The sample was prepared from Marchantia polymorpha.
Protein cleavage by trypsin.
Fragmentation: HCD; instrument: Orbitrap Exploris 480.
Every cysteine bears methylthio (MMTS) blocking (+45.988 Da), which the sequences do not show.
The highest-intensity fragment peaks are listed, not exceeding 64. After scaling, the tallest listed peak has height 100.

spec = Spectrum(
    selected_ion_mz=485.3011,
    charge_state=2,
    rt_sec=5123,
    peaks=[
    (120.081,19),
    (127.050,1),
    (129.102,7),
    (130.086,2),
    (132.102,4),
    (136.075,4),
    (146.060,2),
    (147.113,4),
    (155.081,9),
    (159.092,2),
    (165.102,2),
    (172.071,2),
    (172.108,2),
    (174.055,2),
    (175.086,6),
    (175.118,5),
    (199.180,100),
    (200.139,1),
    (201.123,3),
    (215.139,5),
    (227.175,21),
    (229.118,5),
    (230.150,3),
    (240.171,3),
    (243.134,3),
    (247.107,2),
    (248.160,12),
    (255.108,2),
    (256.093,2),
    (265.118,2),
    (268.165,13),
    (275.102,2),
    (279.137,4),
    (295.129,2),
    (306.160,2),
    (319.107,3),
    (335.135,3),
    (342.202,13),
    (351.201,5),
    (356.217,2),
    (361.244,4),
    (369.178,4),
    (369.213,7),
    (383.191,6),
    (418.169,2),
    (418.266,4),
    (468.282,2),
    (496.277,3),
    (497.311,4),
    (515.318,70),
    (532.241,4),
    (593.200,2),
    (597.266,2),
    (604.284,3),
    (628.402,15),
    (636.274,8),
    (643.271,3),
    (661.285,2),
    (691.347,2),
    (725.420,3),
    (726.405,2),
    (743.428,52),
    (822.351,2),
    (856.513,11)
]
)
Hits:
1. LIDLPGLTK (0.99)
Calculated mass: 968.5906 Da
Mass error: -3.1 ppm
Observed mass: 968.588 Da
Peptide ends: one end was not made by the enzyme
Marked peaks: 147.113 = y1, 248.160 = y2, 361.244 = y3, 418.266 = y4, 515.318 = y5, 628.402 = y6, 743.428 = y7, 856.513 = y8, 227.175 = b2, 342.202 = b3, 129.102 = y1-H2O, 130.086 = y1-NH3, 230.150 = y2-H2O, 201.123 = y4-NH3 2+, 497.311 = y5-H2O, 725.420 = y7-H2O, 726.405 = y7-NH3, 199.180 = a2, 155.081 = int. PG, 215.139 = int. LT, 229.118 = int. ID, 268.165 = int. LPG, 369.213 = int. PGLT, 383.191 = int. DLPG